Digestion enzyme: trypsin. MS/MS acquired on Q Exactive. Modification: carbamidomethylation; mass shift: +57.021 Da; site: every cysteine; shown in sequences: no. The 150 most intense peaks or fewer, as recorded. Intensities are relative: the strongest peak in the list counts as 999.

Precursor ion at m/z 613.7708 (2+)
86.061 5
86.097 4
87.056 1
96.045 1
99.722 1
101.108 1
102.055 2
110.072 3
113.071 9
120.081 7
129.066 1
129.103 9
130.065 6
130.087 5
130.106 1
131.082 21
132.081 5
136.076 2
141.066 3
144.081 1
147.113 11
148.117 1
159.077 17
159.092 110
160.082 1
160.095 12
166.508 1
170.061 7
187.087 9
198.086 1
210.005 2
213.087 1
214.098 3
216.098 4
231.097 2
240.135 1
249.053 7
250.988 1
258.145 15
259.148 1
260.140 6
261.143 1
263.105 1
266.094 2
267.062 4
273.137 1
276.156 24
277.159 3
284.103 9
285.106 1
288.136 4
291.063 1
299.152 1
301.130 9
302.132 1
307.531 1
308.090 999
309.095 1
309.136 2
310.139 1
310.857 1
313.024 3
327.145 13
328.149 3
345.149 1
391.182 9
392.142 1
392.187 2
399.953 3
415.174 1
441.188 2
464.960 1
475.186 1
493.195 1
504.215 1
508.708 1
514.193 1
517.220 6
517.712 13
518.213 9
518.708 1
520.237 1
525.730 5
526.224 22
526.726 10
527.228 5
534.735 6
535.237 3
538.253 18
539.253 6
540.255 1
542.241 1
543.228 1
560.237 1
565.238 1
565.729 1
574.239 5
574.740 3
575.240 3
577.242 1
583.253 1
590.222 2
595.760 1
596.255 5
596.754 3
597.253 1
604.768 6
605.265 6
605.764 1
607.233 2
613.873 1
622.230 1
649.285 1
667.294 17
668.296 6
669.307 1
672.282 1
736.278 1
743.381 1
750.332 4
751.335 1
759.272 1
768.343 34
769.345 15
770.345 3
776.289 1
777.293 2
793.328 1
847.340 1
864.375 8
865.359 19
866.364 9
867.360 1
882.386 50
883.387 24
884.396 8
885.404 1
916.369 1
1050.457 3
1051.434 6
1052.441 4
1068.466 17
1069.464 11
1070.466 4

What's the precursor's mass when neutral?
A neutral mass of 1225.527 Da follows from (m/z − 1.00728) × 2.

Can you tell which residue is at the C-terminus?
That is lysine (K).

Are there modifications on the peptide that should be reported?
No modification to report.

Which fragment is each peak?
147.113: y1 +K | 276.156: y2 +E | 391.182: y3 +D | 538.253: y4 +F | 667.294: y5 +E | 768.343: y6 +T | 882.386: y7 +N | 1068.466: y8 +W | 534.735: y8 2+ | 159.077: b2 +GT | 129.103: y1-H2O | 130.087: y1-NH3 | 258.145: y2-H2O | 520.237: y4-H2O | 649.285: y5-H2O | 750.332: y6-H2O | 864.375: y7-H2O | 865.359: y7-NH3 | 1050.457: y8-H2O | 1051.434: y8-NH3 | 525.730: y8-H2O 2+ | 526.224: y8-NH3 2+ | 141.066: b2-H2O | 327.145: b3-H2O | 441.188: b4-H2O | 542.241: b5-H2O | 131.082: a2 | 604.768: prec-H2O 2+ | 493.195: int. TEFD | 87.056: immonium N | 101.108: immonium K | 102.055: immonium E | 120.081: immonium F | 159.092: immonium W | 130.106: y1-H2O 13C | 148.117: y1 13C | 160.082: b2 13C | 160.095: immonium W 13C | 259.148: y2-H2O 13C | 277.159: y2 13C | 328.149: b3-H2O 13C | 392.187: y3 13C | 526.726: y8-NH3 2+ 13C | 527.228: y8-NH3 2+ 13C2 | 535.237: y8 2+ 13C | 539.253: y4 13C | 540.255: y4 13C2 | 605.265: prec-H2O 2+ 13C | 605.764: prec-H2O 2+ 13C2 | 668.296: y5 13C | 751.335: y6-H2O 13C | 769.345: y6 13C | 770.345: y6 13C2 | 866.364: y7-NH3 13C | 867.360: y7-NH3 13C2 | 883.387: y7 13C | 884.396: y7 13C2 | 885.404: y7 13C3 | 1052.441: y8-NH3 13C | 1069.464: y8 13C | 1070.466: y8 13C2

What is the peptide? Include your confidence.
GTWNTEFDEK
Confidence: 99%

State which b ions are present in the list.
b2.

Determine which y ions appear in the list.
y1, y2, y3, y4, y5, y6, y7 and y8.

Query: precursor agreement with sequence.
Computed m/z 613.7698, giving +1.6 ppm error.